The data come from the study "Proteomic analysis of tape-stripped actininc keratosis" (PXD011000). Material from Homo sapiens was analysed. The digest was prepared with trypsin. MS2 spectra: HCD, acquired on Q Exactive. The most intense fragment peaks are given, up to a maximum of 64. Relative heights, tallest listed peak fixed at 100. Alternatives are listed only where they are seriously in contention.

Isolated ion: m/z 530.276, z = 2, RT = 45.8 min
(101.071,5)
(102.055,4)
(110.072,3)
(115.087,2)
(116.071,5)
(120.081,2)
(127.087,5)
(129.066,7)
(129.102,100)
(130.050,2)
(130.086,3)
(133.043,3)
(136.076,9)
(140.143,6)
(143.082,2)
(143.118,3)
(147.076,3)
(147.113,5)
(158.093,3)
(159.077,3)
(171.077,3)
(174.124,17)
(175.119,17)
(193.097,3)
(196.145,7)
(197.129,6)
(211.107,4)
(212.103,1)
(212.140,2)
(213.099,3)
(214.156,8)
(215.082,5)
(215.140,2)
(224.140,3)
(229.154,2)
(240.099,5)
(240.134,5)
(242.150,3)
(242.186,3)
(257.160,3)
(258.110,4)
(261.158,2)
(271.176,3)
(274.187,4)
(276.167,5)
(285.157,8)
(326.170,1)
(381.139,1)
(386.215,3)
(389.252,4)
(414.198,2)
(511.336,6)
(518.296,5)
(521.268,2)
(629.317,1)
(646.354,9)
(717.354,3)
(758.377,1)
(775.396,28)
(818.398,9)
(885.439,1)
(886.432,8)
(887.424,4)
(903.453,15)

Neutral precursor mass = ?
Applying (m/z − 1.00728) × 2 yields 1058.537 Da.

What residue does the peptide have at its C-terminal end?
Arginine [R].

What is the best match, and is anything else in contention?
1. [Carbamidomethyl]-VQEQELTR	0.90

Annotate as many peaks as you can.
175.119	y1
276.167	y2
389.252	y3
518.296	y4
646.354	y5
775.396	y6
903.453	y7
285.157	b2
414.198	b3
885.439	b7
158.093	y1-NH3
758.377	y6-NH3
886.432	y7-NH3
129.102	a1
257.160	a2
521.268	prec-H2O²⁺
197.129	internal-LT-H2O
215.140	internal-LT
240.099	internal-QE-H2O
258.110	internal-QE
101.071	immonium Q
102.055	immonium E

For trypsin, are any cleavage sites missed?
None.

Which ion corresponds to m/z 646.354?
The annotation at m/z 646.354 is y5, which stands for the last 5 residues (QELTR), charge 1+.